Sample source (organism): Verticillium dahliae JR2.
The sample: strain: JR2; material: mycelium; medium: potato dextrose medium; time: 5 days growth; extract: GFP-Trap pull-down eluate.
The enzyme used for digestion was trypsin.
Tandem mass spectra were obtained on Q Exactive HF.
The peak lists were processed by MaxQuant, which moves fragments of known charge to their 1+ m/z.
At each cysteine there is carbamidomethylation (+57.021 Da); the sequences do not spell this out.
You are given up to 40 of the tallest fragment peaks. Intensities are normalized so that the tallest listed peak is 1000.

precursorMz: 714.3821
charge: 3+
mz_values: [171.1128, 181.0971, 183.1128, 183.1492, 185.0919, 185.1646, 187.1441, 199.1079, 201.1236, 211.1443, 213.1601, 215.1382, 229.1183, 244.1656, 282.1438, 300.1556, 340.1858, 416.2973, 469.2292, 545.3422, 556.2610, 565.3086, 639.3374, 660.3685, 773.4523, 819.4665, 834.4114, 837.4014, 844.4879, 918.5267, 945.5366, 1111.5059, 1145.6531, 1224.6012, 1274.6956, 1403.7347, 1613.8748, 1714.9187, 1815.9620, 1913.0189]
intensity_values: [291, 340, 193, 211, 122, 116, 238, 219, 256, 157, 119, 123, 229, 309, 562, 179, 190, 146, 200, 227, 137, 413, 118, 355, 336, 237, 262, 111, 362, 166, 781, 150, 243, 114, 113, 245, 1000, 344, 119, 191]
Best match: IDPTTPLEESITALDEIRK
Assignment confidence: 0.99
Runners-up: none in contention
Mods: none | Precursor mass error: -0.9 ppm | Measured neutral mass: 2140.124 Da
Explained peaks:
y3	416.2973
y4	545.3422
y5	660.3685
y6	773.4523
y7	844.4879
y8	945.5366
y10	1145.6531
y11	1274.6956
y12	1403.7347
y14	1613.8748
y15	1714.9187
y16	1815.9620
y17	1913.0189
b2	229.1183
a2	201.1236
PT-CO internal	171.1128
PT-H2O internal	181.0971
PL-CO internal	183.1492
IT-CO internal	187.1441
PT internal	199.1079
PL internal	211.1443
IT internal	215.1382
PTT-H2O internal	282.1438
PTT internal	300.1556
PLE internal	340.1858
PLEE internal	469.2292
PLEES internal	556.2610
PTTPLE internal	639.3374